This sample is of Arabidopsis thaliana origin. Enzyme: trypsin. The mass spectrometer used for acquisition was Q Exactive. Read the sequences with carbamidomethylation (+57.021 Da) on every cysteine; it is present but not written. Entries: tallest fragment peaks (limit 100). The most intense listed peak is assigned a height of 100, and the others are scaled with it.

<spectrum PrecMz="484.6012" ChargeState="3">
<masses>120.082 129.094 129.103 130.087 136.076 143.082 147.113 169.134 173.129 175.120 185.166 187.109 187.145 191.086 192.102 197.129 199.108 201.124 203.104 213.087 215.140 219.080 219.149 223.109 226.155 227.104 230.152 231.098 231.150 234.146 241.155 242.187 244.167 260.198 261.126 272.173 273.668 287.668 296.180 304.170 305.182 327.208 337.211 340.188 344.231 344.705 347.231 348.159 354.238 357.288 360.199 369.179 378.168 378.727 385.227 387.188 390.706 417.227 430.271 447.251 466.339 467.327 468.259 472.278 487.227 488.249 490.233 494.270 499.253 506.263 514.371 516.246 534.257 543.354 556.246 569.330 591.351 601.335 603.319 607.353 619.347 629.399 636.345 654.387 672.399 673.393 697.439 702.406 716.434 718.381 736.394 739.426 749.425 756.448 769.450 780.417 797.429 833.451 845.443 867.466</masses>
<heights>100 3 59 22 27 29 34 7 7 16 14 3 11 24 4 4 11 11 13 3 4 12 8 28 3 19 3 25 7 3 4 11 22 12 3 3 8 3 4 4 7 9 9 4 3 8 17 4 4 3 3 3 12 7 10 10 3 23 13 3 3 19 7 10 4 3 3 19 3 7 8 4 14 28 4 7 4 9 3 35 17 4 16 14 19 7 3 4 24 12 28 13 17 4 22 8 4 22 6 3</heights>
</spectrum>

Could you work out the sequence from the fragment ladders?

The neutral mass of the precursor (m/z 484.6012, 3+) is 1450.782 Da.

Start at 19.018 (water plus a proton) and follow the y series from the C-terminus:
y1 147.113: +128.095 = K
y2 260.198: +113.085 = L/I
y3 347.231: +87.033 = S
y4 494.270: +147.039 = M(+15.99)
y5 607.353: +113.083 = L/I
y6 736.394: +129.041 = E
y7 833.451: +97.057 = P
Last y -> MH+ (whole peptide): 618.34 = a gap, left open

Take a proton (1.007) as the start and read the b series from the N-terminus:
b2 242.187: +241.180 = a gap that fits K + L/I (order open)
b4 472.278: +230.091 = a gap that fits E + T, or M + V (order open)
b5 619.347: +147.069 = F
b7 845.443: +226.096 = a gap that fits E + P (order open)

From these steps alone: {241.180}{230.091}FPELM(ox)SLK. I and L are not distinguished.

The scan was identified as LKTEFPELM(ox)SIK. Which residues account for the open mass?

The gap of 241.180 is LK, calculated 241.179.
The gap of 230.091 is TE, calculated 230.090.
The peptide's calculated mass is 1450.774 Da.

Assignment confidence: 99%
Marked peaks: imm F at 120.082, y1-H2O at 129.103, y5 at 607.353, y1 at 147.113, y5-CH4SO at 543.354, y6 at 736.394, y7^2 at 417.227, y1-NH3 at 130.087, y7-CH4SO at 769.450, y7 at 833.451, y4 at 494.270, y6-CH4SO at 672.399, b5 at 619.347, y3 at 347.231, y4-CH4SO at 430.271, int TEF at 378.168, y2 at 260.198, y6-H2O at 718.381, b2 at 242.187, y7-CH4SO^2 at 385.227, b4 at 472.278, b5-H2O at 601.335, int KTEF at 506.263, b7 at 845.443, a5 at 591.351, int PELM(ox) at 487.227, int PEL at 340.188, int LM(ox)S at 348.159